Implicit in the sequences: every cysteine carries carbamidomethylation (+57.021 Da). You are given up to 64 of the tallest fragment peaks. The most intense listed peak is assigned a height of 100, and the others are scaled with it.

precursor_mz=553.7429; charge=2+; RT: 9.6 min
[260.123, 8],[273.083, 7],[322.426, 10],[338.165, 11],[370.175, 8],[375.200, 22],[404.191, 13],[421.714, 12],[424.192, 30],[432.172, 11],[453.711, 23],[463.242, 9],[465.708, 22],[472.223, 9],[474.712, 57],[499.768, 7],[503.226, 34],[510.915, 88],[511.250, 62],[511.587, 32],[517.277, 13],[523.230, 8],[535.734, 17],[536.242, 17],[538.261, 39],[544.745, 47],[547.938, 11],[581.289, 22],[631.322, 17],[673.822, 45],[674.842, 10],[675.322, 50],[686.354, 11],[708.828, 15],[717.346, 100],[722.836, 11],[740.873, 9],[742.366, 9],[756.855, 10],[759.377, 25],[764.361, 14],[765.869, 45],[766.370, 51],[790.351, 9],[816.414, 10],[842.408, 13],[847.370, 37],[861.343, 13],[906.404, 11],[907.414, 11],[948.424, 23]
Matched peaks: 375.20 y3 | 538.26 y4 | 675.32 y5 | 338.17 y5++ | 790.35 y6 | 847.37 y7 | 424.19 y7++ | 948.42 y8 | 474.71 y8++ | 503.23 y9++ | 260.12 b3 | 432.17 b5 | 861.34 b8 | 465.71 y8-H2O++ | 544.75 precursor-H2O++
Likeliest peptide: TGTGDHYEAR
Certainty: 90%
Other possibilities: none
Mods: none
Elemental formula: C45H67N15O18
Theoretical neutral mass: 1105.4789 Da
Error: -6.9 ppm
Share of listed intensity explained: 34%
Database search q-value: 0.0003
Measured neutral mass: 1105.471 Da
Order taken from the database: A9-R10

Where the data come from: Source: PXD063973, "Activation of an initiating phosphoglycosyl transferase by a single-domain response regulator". The origin of the sample is Myxococcus xanthus DK 1622. Sample details: strain: DK1622 background; material: cells. The sample was digested using trypsin. The peptide ions were fragmented by HCD; the mass spectrometer was Orbitrap Exploris 480.